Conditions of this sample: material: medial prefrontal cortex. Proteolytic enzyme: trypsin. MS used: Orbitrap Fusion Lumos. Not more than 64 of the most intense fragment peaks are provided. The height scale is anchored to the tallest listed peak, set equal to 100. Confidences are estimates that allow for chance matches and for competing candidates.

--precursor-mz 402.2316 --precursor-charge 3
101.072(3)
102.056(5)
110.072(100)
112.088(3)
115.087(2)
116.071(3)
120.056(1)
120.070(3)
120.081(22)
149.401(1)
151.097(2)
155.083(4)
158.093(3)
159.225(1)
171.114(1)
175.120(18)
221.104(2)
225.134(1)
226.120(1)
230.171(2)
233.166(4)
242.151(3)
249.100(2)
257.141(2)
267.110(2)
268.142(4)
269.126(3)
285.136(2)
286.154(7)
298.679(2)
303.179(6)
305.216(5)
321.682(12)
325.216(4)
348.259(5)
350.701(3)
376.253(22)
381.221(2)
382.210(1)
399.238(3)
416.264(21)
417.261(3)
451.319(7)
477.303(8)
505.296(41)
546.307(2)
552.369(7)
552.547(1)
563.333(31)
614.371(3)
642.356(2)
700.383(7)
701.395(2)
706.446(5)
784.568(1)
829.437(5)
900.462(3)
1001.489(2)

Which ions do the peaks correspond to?
y1 +R at 175.120, y2 +Q at 303.179, y3 +L at 416.264, y4 +F at 563.333, y5^2 +H at 350.701, y6 +E at 829.437, b1 +(tmtpro)-A at 376.253, b2 +E at 505.296, b3 +H at 642.356, b3^2 at 321.682, y1-17 at 158.093, y2-17 at 286.154, y3-17 at 399.238, y4-17 at 546.307, a1 at 348.259, a2 at 477.303, LQ internal at 242.151, EH-18 internal at 249.100, HF-28 internal at 257.141, EH internal at 267.110, HF internal at 285.136, imm Q at 101.072, imm E at 102.056, imm H at 110.072, imm R-17 at 112.088, imm F at 120.081, cleaved tag at 305.216

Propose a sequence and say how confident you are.
(tmtpro)-AEHFLQR
Estimated probability: 0.99